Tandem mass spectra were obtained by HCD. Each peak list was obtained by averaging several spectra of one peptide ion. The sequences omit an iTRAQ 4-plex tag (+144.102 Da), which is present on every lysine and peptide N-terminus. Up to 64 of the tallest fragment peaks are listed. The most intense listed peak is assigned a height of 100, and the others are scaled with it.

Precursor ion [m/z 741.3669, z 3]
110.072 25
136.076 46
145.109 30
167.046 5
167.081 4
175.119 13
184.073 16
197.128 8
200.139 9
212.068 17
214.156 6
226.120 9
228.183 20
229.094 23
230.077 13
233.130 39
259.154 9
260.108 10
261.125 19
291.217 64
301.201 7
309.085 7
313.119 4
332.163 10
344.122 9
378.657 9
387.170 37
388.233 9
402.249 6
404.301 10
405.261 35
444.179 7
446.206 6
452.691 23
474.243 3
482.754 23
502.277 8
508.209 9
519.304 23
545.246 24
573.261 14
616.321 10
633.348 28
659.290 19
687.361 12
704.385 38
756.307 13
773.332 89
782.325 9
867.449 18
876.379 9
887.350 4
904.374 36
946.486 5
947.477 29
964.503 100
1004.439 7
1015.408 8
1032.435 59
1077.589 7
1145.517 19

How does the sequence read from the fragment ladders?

With m/z 741.3669 and charge 3+, the precursor has a neutral mass of 2221.079 Da.

y series, read from the C-terminus, starting from water plus a proton (19.018):
y1 291.217: +272.199 = K(+144.10)
y2 405.261: +114.044 = N
y3 519.304: +114.043 = N
y4 633.348: +114.044 = N
y5 704.385: +71.037 = A
y6 867.449: +163.064 = Y
y7 964.503: +97.054 = P
y8 1077.589: +113.086 = L/I
What remains between the final y ion and the whole peptide (MH+)? 1144.50 = residues not identified by this step

Here is the b series, read from the N-terminus and starting from a proton (1.007):
b1 259.154: +258.147 = N with the terminal +144.10
b? 545.246: +286.092 = residues not identified by this step
b? 659.290: +114.044 = N
b? 773.332: +114.042 = N
b? 904.374: +131.042 = M
b? 1032.435: +128.061 = Q
b? 1145.517: +113.082 = L/I

Combined: N[gap 286.092]NNMQLLPYANNNK. These steps give only the mass of each gap. Mass does not tell L from I, so L stands for either.

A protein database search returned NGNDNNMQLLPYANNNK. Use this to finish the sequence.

286.092: GND, 286.091 by calculation
Total: 2221.079 Da calculated, 2221.079 Da from the precursor.

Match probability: 0.99
Fragment annotation: y1 (291.217); y2 (405.261); y3 (519.304); y4 (633.348); y5 (704.385); y6 (867.449); y7 (964.503); y7^2+ (482.754); y8 (1077.589); b1 (259.154); b4 (545.246); b5 (659.290); b6 (773.332); b7 (904.374); b8 (1032.435); b9 (1145.517); y2-17 (388.233); y3-17 (502.277); y4-17 (616.321); y5-17 (687.361); y7-17 (947.477); y7-17^2+ (474.243); b6-17 (756.307); b7-17 (887.350); b8-17 (1015.408); a7 (876.379); a8 (1004.439); internal NN (229.094); internal ND (230.077); internal PY-28 (233.130); internal MQ (260.108); internal PY (261.125); internal PYA (332.163); internal NDN (344.122); internal PYAN (446.206); immonium Y (136.076); cleaved tag (145.109)